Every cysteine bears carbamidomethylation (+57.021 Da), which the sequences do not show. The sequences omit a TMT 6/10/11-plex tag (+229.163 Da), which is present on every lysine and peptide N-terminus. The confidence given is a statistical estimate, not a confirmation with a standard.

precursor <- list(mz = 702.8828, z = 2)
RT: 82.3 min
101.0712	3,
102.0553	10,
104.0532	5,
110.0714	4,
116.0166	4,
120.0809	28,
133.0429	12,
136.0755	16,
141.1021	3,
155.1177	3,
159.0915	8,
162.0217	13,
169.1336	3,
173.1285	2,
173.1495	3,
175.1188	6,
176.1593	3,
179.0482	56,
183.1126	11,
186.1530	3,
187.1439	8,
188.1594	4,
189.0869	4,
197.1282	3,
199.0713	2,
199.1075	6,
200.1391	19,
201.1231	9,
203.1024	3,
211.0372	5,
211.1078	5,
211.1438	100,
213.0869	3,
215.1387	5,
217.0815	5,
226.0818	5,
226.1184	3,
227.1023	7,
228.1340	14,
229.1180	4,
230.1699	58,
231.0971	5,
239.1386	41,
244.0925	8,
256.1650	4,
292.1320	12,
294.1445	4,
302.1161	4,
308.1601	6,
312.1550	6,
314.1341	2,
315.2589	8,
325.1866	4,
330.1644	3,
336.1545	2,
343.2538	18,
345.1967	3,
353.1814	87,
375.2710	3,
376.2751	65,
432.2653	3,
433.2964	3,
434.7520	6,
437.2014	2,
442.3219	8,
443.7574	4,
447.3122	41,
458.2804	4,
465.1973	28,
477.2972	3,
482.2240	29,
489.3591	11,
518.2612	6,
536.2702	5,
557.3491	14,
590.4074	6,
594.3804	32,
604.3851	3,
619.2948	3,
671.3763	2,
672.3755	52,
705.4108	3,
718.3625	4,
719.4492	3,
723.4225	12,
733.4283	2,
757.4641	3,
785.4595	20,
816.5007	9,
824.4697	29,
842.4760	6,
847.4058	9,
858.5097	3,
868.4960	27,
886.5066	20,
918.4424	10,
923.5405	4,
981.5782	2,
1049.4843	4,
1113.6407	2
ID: IVDDLTINLC (confidence 99%)
PTMs: only the fixed ones
Chemical formula: C58[13C]4H106N13[15N]O20S
Calculated monoisotopic mass: 1403.7533 Da
Error: -1.6 ppm
Share of listed intensity explained: 27%
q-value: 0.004
Specificity: one end was not made by the enzyme
Peak annotations:
mz,ion
133.0429,immonium C(cam)
179.0482,y1+
230.1699,cleaved tag
292.1320,y2+
312.1550,internal DLT-H2O
315.2589,a1+
330.1644,internal DLT
343.2538,b1+
442.3219,b2+
557.3491,b3+
672.3755,b4+
757.4641,a5+
785.4595,b5+
858.5097,a6+
868.4960,b6-H2O+
886.5066,b6+
981.5782,b7-H2O+
1113.6407,b8+

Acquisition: Sample organism: Homo sapiens. Protease used: trypsin. Instrument: Q Exactive, HCD.